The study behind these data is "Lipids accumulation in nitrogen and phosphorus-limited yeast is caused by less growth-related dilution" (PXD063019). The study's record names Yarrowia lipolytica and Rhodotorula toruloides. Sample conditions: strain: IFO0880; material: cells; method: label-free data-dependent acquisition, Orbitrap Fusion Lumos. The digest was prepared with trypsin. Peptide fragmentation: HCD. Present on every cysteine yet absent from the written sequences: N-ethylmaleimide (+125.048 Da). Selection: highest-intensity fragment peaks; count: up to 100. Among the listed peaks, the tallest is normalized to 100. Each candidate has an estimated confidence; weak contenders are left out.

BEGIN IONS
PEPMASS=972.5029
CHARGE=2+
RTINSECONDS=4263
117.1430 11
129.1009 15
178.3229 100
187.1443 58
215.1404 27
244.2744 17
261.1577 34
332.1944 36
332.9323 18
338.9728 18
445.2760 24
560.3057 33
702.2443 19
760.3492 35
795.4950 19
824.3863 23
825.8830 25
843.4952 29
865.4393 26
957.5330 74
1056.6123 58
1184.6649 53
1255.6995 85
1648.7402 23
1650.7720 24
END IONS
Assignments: 129.1009 y1-18, 187.1443 a2, 215.1404 b2, 261.1577 y2, 332.1944 y3, 445.2760 y4, 560.3057 y5, 760.3492 b8, 843.4952 y8, 865.4393 y17(2+), 957.5330 y9, 1056.6123 y10, 1184.6649 y11, 1255.6995 y12
Best match: TLSGDSQAQVNGLLDLANK
Confidence: very strong
Modified residues: none
Formula: C81H138N24O31
Theoretical neutral mass: 1942.9960 Da
Matched intensity: 66%
Bond coverage: 10 of 18
Peptide ends: one end was not made by the enzyme
Stretches of unproven order: T1-L2, S3-Q7, G12-L14, N18-K19